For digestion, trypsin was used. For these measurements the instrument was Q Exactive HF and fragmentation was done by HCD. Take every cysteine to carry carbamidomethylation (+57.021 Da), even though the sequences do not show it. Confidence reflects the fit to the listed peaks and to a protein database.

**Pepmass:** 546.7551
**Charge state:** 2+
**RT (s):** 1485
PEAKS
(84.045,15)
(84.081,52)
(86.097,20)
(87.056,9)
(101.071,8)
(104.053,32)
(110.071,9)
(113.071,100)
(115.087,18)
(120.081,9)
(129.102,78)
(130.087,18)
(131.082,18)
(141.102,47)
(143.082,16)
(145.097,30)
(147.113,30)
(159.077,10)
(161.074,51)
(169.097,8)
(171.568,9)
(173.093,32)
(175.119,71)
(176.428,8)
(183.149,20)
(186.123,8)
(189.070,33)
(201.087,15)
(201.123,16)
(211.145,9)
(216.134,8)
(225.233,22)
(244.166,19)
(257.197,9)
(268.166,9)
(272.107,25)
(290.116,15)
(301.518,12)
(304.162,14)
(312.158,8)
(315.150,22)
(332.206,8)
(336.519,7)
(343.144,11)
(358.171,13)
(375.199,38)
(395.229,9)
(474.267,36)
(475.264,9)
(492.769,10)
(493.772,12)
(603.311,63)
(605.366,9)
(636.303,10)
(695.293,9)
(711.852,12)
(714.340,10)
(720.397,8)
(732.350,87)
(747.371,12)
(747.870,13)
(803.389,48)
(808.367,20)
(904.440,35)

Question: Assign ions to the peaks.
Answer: 175.12 is y(1) +R, 304.16 is y(2) +E, 375.20 is y(3) +A, 474.27 is y(4) +V, 603.31 is y(5) +E, 732.35 is y(6) +E, 803.39 is y(7) +A, 904.44 is y(8) +T, 189.07 is b(2) +GM, 290.12 is b(3) +T, 358.17 is y(3)-NH3, 714.34 is y(6)-H2O, 272.11 is b(3)-H2O, 343.14 is b(4)-H2O, 161.07 is a(2), 145.10 is internal-TA-CO, 173.09 is internal-TA, 201.09 is internal-AE, 84.05 is immonium E-H2O, 104.05 is immonium M

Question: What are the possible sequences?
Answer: GMTAEEVAER, probability 0.99

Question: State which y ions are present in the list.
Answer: y1, y2, y3, y4, y5, y6, y7 and y8.